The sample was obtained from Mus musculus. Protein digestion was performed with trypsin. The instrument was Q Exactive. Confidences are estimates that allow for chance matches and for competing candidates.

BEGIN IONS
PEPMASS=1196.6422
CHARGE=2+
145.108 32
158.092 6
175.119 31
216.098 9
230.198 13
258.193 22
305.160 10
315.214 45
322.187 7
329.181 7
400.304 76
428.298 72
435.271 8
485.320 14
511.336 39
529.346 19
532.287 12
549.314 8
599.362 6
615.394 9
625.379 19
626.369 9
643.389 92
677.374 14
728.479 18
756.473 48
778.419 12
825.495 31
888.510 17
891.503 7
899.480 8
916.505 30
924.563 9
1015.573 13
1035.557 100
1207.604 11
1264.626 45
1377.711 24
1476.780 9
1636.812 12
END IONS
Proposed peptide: (+144.10)-LGITNLC(+57.02)VIGGDGSLTGANLFR 99%
Formula: C101[13C]3H174N29[15N]O32S; From protein: ATP-dependent 6-phosphofructokinase, platelet type (Pfkp, Q9WUA3); Location: 116-137; Protein's organism: Mus musculus; Precursor neutral mass: 2391.270 Da; Residues the ladder does not order: G11-D12, G13-S14, G17-A18
Identified fragments:
175.119 y1
322.187 y2
435.271 y3
549.314 y4
677.374 y6
778.419 y7
891.503 y8
1035.557 y10
1207.604 y12
1264.626 y13
1377.711 y14
1476.780 y15
1636.812 y16
258.193 b1
315.214 b2
428.298 b3
529.346 b4
643.389 b5
756.473 b6
916.505 b7
1015.573 b8
158.092 y1-NH3
305.160 y2-NH3
532.287 y4-NH3
511.336 b4-H2O
625.379 b5-H2O
899.480 b7-NH3
230.198 a1
400.304 a3
615.394 a5
728.479 a6
888.510 a7
216.098 int TN
329.181 int ITN
145.108 cleaved tag